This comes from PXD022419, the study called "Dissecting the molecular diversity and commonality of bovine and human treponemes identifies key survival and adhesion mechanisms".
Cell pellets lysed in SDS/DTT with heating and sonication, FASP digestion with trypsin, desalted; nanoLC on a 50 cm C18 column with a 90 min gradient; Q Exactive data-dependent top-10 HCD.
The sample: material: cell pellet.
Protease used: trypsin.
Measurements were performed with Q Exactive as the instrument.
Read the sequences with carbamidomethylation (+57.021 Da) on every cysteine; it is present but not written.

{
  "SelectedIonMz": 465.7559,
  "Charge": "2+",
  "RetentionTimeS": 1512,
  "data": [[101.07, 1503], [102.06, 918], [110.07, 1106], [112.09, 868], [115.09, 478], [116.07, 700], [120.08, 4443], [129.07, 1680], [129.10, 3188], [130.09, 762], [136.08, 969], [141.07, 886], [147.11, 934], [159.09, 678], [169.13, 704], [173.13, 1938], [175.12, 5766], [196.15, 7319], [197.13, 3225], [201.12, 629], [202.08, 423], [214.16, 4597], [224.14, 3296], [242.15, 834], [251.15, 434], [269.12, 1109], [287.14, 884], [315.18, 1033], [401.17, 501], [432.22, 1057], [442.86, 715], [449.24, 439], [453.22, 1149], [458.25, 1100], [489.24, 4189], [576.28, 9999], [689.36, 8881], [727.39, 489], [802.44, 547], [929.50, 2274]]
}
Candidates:
* QLLSGGAER: 0.99
Modified residues: none
Monoisotopic mass: 929.4930 Da
Mass error: +4.5 ppm
Matched intensity: 58%
Observed mass: 929.497 Da
Fragment assignments: a(1) at 101.07; imm. E at 102.06; imm. R-NH3 at 112.09; int. GA at 129.07; int. LS-CO at 173.13; y(1) at 175.12; int. LS at 201.12; int. SGG at 202.08; a(2) at 214.16; b(2)-H2O at 224.14; b(2) at 242.15; y(2)-NH3 at 287.14; y(4) at 432.22; y(5) at 489.24; y(6) at 576.28; y(7) at 689.36; y(8) at 802.44